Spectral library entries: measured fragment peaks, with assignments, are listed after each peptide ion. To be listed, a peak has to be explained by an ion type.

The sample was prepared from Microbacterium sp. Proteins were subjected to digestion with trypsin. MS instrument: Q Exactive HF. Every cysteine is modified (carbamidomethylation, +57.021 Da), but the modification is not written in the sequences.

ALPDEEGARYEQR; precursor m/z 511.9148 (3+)
157.13 100 a2
175.12 25 y1
185.09 7 internal-PD-CO
185.13 25 b2
213.09 18 internal-PD
303.18 39 y2
342.13 5 internal-PDE
440.23 9 y7++
569.27 29 y9++
626.78 41 y10++
675.31 56 y11++
Match confidence: 99%